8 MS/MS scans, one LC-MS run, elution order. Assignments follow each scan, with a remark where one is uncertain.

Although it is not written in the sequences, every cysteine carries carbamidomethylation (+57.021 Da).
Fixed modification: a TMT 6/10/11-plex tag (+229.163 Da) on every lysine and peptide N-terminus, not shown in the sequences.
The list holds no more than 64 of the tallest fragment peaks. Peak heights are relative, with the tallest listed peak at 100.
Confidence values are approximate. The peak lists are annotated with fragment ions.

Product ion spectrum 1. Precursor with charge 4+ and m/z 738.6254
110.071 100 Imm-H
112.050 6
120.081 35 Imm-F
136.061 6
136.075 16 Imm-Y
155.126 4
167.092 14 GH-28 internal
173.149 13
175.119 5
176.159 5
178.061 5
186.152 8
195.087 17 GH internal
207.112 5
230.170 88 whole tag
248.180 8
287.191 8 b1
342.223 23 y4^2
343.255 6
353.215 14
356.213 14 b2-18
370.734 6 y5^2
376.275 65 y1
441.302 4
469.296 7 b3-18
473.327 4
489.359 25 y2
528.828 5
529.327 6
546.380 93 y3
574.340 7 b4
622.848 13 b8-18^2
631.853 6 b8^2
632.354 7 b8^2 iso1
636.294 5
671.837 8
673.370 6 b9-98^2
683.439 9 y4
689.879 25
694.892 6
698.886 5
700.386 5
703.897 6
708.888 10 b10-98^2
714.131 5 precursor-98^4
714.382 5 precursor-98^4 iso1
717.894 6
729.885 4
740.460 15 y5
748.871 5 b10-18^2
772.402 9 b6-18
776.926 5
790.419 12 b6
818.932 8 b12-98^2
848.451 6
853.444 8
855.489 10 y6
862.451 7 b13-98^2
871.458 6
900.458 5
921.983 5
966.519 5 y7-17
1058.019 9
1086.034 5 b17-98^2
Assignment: GSLSTDKDT(ph)AYGSFQN(deam)GHGIK
Match probability: 0.60
Alternatives: GS(ph)LSTDKDTAYGSFQNGHGIK selected as M+1 [0.25]

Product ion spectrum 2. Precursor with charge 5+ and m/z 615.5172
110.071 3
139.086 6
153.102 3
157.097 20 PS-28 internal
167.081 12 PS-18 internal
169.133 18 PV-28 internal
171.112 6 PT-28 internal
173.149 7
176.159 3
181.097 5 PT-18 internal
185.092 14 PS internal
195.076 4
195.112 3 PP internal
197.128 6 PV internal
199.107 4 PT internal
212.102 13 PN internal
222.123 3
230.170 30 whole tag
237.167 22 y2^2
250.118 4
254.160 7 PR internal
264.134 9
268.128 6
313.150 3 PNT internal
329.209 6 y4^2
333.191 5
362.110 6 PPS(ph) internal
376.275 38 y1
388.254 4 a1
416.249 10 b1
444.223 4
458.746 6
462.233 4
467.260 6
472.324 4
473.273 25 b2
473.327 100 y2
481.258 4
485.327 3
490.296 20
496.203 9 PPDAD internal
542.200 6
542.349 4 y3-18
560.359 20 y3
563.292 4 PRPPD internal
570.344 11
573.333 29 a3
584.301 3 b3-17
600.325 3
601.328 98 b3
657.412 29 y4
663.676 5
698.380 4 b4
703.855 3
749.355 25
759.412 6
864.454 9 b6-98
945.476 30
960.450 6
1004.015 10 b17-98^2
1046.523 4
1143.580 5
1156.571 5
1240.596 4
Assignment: WGQPPS(ph)PTPVPRPPDADPNTPSPK
Match probability: 0.80
Alternatives: WGQPPSPT(ph)PVPRPPDADPNTPSPK [0.10]

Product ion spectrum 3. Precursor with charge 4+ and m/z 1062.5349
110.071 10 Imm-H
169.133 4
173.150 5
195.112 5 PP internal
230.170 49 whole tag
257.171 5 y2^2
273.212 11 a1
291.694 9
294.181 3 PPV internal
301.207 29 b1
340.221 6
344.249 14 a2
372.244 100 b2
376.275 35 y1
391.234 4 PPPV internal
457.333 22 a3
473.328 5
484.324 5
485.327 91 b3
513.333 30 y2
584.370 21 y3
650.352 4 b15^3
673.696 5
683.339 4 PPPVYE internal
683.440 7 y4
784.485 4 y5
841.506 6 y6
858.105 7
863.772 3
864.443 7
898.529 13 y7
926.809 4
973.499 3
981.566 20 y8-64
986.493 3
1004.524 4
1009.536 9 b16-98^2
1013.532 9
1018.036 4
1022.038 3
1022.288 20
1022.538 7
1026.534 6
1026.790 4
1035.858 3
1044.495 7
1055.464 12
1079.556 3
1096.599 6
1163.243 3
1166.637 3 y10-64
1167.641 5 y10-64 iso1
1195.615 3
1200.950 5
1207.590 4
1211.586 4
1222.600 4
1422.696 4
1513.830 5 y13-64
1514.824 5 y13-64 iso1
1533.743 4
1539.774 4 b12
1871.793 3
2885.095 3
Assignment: AAIPPPVYEEQDRPRS(ph)PTGPSNSFLANM(ox)GGTVAHK selected as M+1
Match probability: 0.65
Alternatives: AAIPPPVYEEQDRPRS(ph)PTGPSN(deam)SFLANM(ox)GGTVAHK [0.10]; AAIPPPVYEEQDRPRS(ph)PTGPSNSFLAN(deam)M(ox)GGTVAHK [0.05]

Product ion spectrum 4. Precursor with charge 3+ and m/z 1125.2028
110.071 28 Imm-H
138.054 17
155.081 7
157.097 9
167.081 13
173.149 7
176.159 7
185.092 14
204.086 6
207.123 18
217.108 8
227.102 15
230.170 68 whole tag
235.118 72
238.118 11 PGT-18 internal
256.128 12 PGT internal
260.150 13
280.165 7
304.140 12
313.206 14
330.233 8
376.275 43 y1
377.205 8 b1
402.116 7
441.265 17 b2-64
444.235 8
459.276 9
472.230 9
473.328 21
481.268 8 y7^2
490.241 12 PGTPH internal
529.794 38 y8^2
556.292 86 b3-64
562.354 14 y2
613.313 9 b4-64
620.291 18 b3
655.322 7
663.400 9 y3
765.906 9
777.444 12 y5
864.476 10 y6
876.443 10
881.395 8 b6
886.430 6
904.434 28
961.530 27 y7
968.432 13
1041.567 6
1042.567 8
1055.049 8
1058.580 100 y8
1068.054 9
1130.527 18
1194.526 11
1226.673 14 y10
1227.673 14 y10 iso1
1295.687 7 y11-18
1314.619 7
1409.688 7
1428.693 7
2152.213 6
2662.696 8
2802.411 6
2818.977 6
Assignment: M(ox)QN(deam)GFGS(ph)PEPSLPGTPHSPAPPSGGTWK
Match probability: 0.85

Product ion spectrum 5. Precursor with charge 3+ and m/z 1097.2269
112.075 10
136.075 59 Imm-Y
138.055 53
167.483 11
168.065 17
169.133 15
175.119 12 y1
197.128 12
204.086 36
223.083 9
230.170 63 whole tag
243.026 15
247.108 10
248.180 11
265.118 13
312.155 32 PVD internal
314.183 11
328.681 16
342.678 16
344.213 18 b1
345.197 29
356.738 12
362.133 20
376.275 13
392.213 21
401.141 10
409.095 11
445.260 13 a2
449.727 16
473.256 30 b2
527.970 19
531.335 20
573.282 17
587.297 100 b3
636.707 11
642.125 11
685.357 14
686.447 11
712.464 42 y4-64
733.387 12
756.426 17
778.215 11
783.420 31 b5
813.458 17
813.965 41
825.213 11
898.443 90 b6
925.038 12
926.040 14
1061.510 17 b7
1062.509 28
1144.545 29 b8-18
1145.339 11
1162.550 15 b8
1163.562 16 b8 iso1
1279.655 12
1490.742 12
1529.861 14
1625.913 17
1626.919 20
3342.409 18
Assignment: NENPVDYTVQIPPSTTYAIT(ph)PM(ox)KR
Match probability: 0.50
Alternatives: NENPVDYTVQIPPSTTY(ph)AITPM(ox)KR [0.10]; NENPVDYTVQIPPS(ph)TTYAITPM(ox)KR [0.10]; NENPVDYTVQIPPSTT(ph)YAITPM(ox)KR [0.10]

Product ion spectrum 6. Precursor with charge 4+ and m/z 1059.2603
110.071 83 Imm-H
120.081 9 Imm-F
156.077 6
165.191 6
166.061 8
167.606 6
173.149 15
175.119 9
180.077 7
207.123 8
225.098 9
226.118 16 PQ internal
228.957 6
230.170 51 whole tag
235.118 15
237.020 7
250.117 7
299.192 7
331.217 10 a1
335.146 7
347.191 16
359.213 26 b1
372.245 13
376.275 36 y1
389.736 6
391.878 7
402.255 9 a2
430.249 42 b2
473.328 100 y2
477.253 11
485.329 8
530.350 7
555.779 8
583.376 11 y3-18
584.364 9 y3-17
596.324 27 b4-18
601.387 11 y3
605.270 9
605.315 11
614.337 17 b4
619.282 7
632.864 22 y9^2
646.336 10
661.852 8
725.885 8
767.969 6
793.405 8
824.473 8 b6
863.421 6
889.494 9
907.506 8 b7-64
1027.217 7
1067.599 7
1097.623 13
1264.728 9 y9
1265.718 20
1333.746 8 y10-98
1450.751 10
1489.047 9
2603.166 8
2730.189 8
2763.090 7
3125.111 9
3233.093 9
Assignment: EAPSPLM(ox)IHS(ph)PQMSQFQSLTHQS(ph)PPQQNVQPK selected as M+2
Match probability: 0.50
Alternatives: EAPS(ph)PLM(ox)IHSPQMSQFQSLTHQS(ph)PPQQNVQPK selected as M+2 [0.05]

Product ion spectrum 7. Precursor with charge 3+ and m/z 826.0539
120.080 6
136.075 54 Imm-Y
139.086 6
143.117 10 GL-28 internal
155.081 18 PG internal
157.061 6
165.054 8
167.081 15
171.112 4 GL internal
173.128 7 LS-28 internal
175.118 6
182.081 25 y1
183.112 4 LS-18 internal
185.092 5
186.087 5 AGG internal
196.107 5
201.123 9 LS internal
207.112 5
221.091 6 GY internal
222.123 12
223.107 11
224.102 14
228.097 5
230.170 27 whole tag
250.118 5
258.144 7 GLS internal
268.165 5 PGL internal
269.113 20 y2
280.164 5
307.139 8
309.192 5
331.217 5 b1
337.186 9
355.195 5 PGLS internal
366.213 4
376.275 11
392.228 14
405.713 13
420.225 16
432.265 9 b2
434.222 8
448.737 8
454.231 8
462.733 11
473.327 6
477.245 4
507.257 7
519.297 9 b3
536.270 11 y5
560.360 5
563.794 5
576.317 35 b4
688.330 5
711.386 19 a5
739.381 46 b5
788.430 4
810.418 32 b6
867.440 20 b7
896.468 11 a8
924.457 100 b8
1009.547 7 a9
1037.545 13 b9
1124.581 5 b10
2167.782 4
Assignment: TTSGYAGGLSSAYGGLTS(ph)PGLSY
Match probability: 0.60
Alternatives: TTSGYAGGLSS(ph)AYGGLTSPGLSY [0.15]; TTSGYAGGLSSAYGGLT(ph)SPGLSY [0.10]; TTSGYAGGLSSAY(ph)GGLTSPGLSY [0.10]

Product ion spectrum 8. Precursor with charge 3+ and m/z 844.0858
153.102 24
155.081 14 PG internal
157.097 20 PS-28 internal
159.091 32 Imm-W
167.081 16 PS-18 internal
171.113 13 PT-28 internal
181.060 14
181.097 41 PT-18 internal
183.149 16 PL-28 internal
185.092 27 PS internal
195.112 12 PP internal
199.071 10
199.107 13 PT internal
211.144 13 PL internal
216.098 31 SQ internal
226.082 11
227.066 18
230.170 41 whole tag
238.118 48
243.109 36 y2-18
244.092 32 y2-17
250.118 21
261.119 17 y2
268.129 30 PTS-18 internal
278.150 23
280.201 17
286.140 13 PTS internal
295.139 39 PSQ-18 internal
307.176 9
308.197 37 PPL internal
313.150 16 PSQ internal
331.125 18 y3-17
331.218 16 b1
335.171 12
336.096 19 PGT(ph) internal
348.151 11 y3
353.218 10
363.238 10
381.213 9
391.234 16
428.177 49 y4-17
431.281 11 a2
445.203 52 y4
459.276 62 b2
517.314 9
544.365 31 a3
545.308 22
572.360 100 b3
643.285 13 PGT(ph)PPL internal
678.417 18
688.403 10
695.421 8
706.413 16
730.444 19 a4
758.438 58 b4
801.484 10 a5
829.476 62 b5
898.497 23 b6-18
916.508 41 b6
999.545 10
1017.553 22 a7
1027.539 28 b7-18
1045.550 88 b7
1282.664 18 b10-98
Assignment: TQLWASEPGT(ph)PPLPTSLPSQN
Match probability: 0.75
Alternatives: TQLWASEPGTPPLPTS(ph)LPSQN [0.10]; TQLWASEPGTPPLPT(ph)SLPSQN [0.10]

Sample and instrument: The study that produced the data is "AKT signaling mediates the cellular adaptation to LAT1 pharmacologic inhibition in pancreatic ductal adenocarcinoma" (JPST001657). The sample comes from Homo sapiens. Enzymatic digestion was performed using trypsin. Run on Q Exactive.